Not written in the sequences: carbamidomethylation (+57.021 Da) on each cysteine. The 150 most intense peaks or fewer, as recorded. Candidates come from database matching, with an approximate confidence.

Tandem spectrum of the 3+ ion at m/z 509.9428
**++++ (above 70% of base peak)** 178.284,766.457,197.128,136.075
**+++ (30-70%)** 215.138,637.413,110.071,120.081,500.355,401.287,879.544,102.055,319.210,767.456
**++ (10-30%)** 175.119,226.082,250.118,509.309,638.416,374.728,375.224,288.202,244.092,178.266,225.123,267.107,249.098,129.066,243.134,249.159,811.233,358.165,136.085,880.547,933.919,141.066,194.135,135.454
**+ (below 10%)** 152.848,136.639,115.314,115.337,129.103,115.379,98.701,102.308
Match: ELENYIEHVLLR
Conf.: almost certain
Modified residues: none; Elemental formula: C69H110N18O21; Monoisotopic mass: 1526.8093 Da; Error: -1.8 ppm; Bond coverage: 8 of 11; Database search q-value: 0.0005; Source protein: Neurosecretory protein VGF (VGF, O15240); Protein's organism: Homo sapiens; Termini: one end was not made by the enzyme; Residues whose order the peaks leave open: E1-L2, E3-Y5
Peak labels:
a1: 102.055
H immonium: 110.071
Y immonium: 136.075
y1: 175.119
a2: 215.138
b2-H2O: 225.123
int. EN-H2O: 226.082
b2: 243.134
int. EN: 244.092
int. EH-H2O: 249.098
int. EH: 267.107
y2: 288.202
y5++: 319.210
y6-H2O++: 374.728
y3: 401.287
y4: 500.355
y5: 637.413
y5 isotope: 638.416
y6: 766.457
y6 isotope: 767.456
y7: 879.544
y7 isotope: 880.547

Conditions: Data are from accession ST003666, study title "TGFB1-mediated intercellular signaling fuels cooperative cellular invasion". This sample is of Homo sapiens origin. Sample conditions: material: conditioned medium; strain: leader subpopulation. Digestion: trypsin. The fragmentation method was HCD, and the measurements were made on Thermo Orbitrap Fusion Lumos Tribrid.